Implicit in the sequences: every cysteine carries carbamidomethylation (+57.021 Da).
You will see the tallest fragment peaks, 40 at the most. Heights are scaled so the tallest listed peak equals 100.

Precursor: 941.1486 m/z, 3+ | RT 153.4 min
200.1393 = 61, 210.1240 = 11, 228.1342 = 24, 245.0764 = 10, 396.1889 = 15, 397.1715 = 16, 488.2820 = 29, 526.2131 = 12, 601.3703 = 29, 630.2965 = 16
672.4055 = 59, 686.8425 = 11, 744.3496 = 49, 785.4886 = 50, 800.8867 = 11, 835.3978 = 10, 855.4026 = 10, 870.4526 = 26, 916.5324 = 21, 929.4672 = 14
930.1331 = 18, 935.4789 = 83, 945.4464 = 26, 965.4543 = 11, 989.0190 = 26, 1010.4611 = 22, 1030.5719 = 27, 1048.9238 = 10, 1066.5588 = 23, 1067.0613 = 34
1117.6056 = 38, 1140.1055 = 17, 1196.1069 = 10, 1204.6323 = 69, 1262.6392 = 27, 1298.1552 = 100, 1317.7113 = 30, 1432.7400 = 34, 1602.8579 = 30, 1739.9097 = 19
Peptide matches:
  QVADEFGVHVHGIDLSSNMLAIALER [confident]
Mods: none; Molecular formula: C123H197N35O39S; Precursor error: +0.4 ppm; Bonds covered: 15 of 25; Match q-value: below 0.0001; Species: Caenorhabditis elegans; Measured neutral mass: 2820.424 Da; Residues the ladder does not order: Q1-V2, A3-E5, G7-V10, G12-I13, A23-R26
Annotated peaks: 200.1393 a2, 210.1240 b2-H2O, 228.1342 b2, 245.0764 internal DE, 396.1889 b4-H2O, 397.1715 b4-NH3, 488.2820 y4, 526.2131 b5-NH3, 601.3703 y5, 630.2965 b12-NH3++, 672.4055 y6, 686.8425 b13-NH3++, 744.3496 b14-NH3++, 785.4886 y7, 800.8867 b15-NH3++, 870.4526 y16++, 916.5324 y8, 935.4789 precursor-NH3+++, 965.4543 b9-H2O, 1010.4611 b19-NH3++, 1030.5719 y9, 1066.5588 y20++, 1067.0613 y20++ iso1, 1117.6056 y10, 1140.1055 y21++, 1196.1069 y22-NH3++, 1204.6323 y11, 1317.7113 y12, 1432.7400 y13, 1602.8579 y15, 1739.9097 y16

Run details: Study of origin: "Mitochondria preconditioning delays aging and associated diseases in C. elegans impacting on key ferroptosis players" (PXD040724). organism=Caenorhabditis elegans. Conditions of this sample: material: whole worms; extract: tryptic digest of worm lysate. Proteins were cut into peptides with trypsin. MS/MS acquired on Q Exactive.